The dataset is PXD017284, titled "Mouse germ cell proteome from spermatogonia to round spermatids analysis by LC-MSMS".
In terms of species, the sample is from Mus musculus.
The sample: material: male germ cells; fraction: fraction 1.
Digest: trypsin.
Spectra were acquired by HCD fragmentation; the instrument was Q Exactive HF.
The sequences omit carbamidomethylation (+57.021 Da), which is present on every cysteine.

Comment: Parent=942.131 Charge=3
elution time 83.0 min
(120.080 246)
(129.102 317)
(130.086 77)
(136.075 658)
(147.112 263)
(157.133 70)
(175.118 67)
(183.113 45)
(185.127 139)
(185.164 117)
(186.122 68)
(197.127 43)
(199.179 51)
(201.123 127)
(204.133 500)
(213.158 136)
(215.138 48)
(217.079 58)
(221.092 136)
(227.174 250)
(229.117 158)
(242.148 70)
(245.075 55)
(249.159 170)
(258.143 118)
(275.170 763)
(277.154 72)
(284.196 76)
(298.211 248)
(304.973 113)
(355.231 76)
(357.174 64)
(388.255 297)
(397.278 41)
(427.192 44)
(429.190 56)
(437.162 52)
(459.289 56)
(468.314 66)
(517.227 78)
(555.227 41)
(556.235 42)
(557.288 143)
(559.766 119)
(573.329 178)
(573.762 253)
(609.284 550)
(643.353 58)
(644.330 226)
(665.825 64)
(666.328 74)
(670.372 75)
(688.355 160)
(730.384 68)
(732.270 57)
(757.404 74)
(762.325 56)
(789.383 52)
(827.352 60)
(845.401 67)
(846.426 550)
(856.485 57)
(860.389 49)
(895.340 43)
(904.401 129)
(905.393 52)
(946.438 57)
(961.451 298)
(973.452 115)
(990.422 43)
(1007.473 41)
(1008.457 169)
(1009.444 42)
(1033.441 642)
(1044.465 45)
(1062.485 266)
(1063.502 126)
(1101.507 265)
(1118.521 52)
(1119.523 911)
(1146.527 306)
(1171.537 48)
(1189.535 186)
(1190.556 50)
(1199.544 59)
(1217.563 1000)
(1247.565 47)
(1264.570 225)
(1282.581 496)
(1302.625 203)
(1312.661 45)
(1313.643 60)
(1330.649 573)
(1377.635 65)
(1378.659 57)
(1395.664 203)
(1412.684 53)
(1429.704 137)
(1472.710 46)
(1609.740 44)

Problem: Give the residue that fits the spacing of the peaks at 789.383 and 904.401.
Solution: Measured gap 115.018 versus residue mass 115.027: a match to aspartate (D).

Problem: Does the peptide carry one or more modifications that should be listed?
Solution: Yes. What should be reported: cyclisation to pyroglutamate on the N-terminus.

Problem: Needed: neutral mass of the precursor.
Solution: Taking the proton mass 1.00728 off the m/z and then multiplying by 3 gives 2823.371 Da.

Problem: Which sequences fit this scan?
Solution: (-17.03)-QVFSESKDEIALVLYGTDGTDNALAGK 0.99

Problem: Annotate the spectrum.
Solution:
147.112	y1
204.133	y2
275.170	y3
388.255	y4
459.289	y5
573.329	y6
688.355	y7
846.426	y9
961.451	y10
1062.485	y11
1119.523	y12
1282.581	y13
1395.664	y14
789.383	b7
904.401	b8
1033.441	b9
517.227	b9(2+)
1146.527	b10
573.762	b10(2+)
1217.563	b11
609.284	b11(2+)
1330.649	b12
665.825	b12(2+)
1429.704	b13
129.102	y1-18
130.086	y1-17
186.122	y2-18
258.143	y3-17
1101.507	y12-18
1264.570	y13-18
427.192	b4-18
556.235	b5-18
1199.544	b11-18
1412.684	b13-17
1302.625	b25-17(2+)
183.113	a2
157.133	IA-28 internal
185.127	IA internal
185.164	LV-28 internal
213.158	LV internal
217.079	SE internal
221.092	YG internal
242.148	LAG internal
245.075	DE internal
249.159	LY-28 internal
277.154	LY internal
284.196	ALV internal
397.278	IALV internal
437.162	YGTD internal
120.080	Imm-F
136.075	Imm-Y
666.328	b12(2+) M+1
Looks chimeric with: ILAIGLINEALDEGDAQK (2+, m/z 942.00): b2 227.174, b3 298.211, b5 468.314, y7 762.325, y9 946.438, y14 1472.710